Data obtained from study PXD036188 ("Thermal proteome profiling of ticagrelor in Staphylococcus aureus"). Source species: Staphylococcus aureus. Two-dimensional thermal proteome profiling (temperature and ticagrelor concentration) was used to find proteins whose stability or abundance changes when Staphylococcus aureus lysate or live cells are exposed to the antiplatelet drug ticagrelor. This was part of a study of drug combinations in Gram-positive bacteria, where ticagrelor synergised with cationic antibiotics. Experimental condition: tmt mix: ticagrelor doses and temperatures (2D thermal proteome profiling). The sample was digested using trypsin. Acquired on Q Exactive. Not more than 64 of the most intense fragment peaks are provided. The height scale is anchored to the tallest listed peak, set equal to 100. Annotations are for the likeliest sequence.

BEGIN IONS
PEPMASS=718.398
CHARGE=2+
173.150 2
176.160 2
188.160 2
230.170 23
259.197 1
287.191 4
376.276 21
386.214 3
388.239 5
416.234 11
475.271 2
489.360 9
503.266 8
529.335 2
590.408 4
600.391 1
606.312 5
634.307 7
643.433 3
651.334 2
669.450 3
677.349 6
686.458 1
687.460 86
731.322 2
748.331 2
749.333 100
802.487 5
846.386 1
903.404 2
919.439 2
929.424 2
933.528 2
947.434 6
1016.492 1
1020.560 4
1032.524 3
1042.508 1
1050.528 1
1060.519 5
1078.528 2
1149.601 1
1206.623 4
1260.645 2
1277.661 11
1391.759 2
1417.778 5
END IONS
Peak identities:
- 376.276: y1 +K[TMT6plex]
- 489.360: y2 +L
- 590.408: y3 +T
- 687.460: y4 +P
- 802.487: y5 +D
- 933.528: y6 +M
- 1020.560: y7 +S
- 1149.601: y8 +E
- 287.191: b1 +[TMT6plex]-G
- 416.234: b2 +E
- 503.266: b3 +S
- 634.307: b4 +M
- 749.333: b5 +D
- 846.386: b6 +P
- 947.434: b7 +T
- 1060.519: b8 +L
- 669.450: y4-H2O
- 731.322: b5-H2O
- 929.424: b7-H2O
- 1042.508: b8-H2O
- 259.197: a1
- 388.239: a2
- 475.271: a3
- 606.312: a4
- 919.439: a7
- 1032.524: a8
- 230.170: whole tag
Best candidate: [TMT6plex]-GESMDPTLK[TMT6plex] (very strong, 99%)
PTMs: a TMT 6/10/11-plex tag on the N-terminus and a TMT 6/10/11-plex tag on K9
Molecular formula: C56[13C]8H108N12[15N]2O20S
Theoretical neutral mass: 1434.7794 Da
Share of listed intensity explained: 85%
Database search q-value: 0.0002
Observed mass: 1434.781 Da
Residues the ladder does not order: none